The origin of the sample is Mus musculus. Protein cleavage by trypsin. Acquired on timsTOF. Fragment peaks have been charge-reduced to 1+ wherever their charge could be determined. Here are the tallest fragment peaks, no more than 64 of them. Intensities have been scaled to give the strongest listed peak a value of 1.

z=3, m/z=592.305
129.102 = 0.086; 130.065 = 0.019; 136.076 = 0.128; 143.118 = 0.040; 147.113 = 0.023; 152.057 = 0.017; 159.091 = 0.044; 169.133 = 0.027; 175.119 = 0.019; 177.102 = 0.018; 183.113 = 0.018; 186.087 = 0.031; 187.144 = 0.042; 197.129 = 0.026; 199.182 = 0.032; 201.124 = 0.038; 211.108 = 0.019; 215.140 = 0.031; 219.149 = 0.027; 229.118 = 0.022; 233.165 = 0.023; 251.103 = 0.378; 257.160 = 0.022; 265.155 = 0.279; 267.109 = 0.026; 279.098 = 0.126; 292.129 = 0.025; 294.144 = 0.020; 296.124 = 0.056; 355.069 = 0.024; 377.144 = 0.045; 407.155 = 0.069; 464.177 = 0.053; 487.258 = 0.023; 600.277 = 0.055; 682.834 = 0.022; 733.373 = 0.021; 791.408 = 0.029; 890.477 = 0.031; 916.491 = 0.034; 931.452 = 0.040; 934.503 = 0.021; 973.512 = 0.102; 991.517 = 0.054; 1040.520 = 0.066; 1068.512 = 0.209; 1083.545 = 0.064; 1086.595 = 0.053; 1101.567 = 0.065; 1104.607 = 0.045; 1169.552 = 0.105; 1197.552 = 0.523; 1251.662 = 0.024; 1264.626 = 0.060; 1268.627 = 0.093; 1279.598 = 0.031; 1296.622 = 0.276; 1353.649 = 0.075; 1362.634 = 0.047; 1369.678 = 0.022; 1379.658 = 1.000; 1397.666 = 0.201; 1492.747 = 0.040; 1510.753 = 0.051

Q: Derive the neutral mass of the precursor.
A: Neutral mass = 3 × (m/z − 1.00728) = 1773.893 Da.

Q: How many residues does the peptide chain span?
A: 15 residues.

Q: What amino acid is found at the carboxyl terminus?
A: V (valine).

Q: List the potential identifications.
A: DYQGPLKEHEVTIFV
Estimated confidence: high, 99%

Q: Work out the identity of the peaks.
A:
immonium Y	136.076
internal VT-H2O	183.113
internal QG	186.087
internal TI-CO	187.144
internal TI-H2O	197.129
internal VT	201.124
internal EV-H2O	211.108
internal TI	215.140
internal EV	229.118
a2	251.103
y2	265.155
internal EH	267.109
b2	279.098
internal YQ	292.129
b3	407.155
b4	464.177
b8	931.452
a9	1040.520
b9	1068.512
a10	1169.552
b10	1197.552
a11	1268.627
b11-NH3	1279.598
b11	1296.622
a12	1369.678
b12-H2O	1379.658
b12	1397.666
b13-H2O	1492.747
b13	1510.753

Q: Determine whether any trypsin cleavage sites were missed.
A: Cleavage was missed after K7, for a total of 1.

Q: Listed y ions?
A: y2.